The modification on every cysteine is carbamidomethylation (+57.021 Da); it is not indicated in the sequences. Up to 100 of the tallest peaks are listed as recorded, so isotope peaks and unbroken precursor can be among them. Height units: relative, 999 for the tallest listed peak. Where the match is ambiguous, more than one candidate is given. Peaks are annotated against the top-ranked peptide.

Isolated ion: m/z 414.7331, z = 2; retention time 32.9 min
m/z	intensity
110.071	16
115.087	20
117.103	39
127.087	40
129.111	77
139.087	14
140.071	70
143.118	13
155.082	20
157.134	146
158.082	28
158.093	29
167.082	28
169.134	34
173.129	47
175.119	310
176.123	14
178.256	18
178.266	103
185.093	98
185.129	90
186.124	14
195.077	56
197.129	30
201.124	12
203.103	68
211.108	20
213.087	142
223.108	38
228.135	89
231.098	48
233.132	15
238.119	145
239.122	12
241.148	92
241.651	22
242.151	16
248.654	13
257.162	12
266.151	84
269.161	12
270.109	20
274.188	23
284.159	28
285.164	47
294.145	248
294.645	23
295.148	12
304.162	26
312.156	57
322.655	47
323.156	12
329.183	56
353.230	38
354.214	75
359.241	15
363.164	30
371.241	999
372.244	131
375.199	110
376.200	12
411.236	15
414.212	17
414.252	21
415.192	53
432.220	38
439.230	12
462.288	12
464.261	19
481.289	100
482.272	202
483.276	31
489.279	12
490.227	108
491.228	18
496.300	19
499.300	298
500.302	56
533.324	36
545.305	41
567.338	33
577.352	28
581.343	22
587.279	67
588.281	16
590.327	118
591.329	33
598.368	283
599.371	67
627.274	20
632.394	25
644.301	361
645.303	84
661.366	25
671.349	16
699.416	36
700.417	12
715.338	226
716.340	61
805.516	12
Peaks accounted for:
y(1) +R 175.119
y(2) +V 274.188
y(3) +P 371.241
y(4) +Q 499.300
y(5) +V 598.368
y(6) +T 699.416
b(2) +ET 231.098
y(1)-NH3 158.093
y(2)-NH3 257.162
y(3)-H2O 353.230
y(3)-NH3 354.214
y(4)-H2O 481.289
y(4)-NH3 482.272
y(5)-NH3 581.343
b(2)-H2O 213.087
b(3)-H2O 312.156
a(2) 203.103
int. PV-CO 169.134
int. TV-CO 173.129
int. PV 197.129
int. TV 201.124
int. VQ 228.135
int. TVQ 329.183
y(1) isotope 176.123
y(3) isotope 372.244
y(4)-NH3 isotope 483.276
y(4) isotope 500.302
y(5) isotope 599.371
y(6) isotope 700.417
Possible identities: {"ETVQPVR": "99%"}
Modified residues: none
Monoisotopic mass: 827.4501 Da
Share of listed intensity explained: 48%
Bonds covered: 6 of 6
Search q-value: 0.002
Protein match: UDP-N-acetylenolpyruvoylglucosamine reductase (murB, Q2K6C3)
Measured neutral mass: 827.452 Da
Probable second peptide in the scan: LAGPDAER, 2+, precursor 414.71. Ions: b(2) 185.129, b(3) 242.151, y(2) 304.162, y(3) 375.199, y(4) 490.227, y(5) 587.279, y(6) 644.301, y(7) 715.338

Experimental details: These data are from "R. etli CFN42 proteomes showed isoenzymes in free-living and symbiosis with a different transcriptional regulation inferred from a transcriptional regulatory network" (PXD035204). Derived from Rhizobium etli CFN 42. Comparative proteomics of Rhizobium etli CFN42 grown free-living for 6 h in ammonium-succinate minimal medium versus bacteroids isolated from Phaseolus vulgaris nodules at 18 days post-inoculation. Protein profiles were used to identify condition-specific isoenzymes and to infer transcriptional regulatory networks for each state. Recorded for this sample: strain: CFN42; material: free-living cells; setting: free-living culture; time: 6 h growth; medium: minimal medium with ammonium chloride and succinate. Cleaved with trypsin. Fragmentation: HCD; instrument: LTQ.